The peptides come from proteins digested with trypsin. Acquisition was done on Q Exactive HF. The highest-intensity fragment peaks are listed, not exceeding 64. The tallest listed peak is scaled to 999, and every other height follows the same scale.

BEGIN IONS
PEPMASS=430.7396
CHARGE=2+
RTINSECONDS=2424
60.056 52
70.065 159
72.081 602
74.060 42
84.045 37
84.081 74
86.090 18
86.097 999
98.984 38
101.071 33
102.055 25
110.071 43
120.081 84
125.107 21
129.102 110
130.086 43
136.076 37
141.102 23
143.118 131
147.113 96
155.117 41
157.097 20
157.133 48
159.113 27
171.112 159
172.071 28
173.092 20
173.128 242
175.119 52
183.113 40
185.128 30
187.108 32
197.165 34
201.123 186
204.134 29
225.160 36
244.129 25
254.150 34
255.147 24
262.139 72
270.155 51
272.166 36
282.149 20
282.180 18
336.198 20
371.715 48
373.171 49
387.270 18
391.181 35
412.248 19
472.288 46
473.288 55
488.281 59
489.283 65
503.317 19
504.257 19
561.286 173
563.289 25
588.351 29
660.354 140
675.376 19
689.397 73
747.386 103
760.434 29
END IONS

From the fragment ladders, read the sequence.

Precursor (2+) at m/z 430.7396: neutral mass 859.465 Da.

Series: y; read from: C-terminus; start: water plus a proton (19.018):
y1 147.113: +128.095 = K
y2 262.139: +115.026 = D
y3 391.181: +129.042 = E
y5 561.286: +170.105 = a gap (could be A + V, or G + L/I, in either order)
y6 660.354: +99.068 = V
y7 747.386: +87.032 = S
Subtract the last y ion from the whole peptide (MH+): 113.09 = L/I

Sequence with mass gaps: LSV<gap 170.105>EDK. Read L as L or I.

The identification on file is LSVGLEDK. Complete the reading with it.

170.105 = GL (calculated 170.106)
Whole peptide: calculated 859.465 Da, measured 859.465.

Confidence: 99%
Fragment assignments:
72.081 immonium V
84.045 immonium E-H2O
84.081 immonium K-NH3
86.097 immonium L/I
102.055 immonium E
129.102 y1-H2O
130.086 y1-NH3
143.118 int. GL-CO
147.113 y1
157.097 int. VG
159.113 int. SV-CO
171.112 int. GL
173.128 a2
183.113 b2-H2O
187.108 int. SV
201.123 b2
244.129 y2-H2O
262.139 y2
282.180 b3-H2O
373.171 y3-H2O
391.181 y3
561.286 y5
660.354 y6
747.386 y7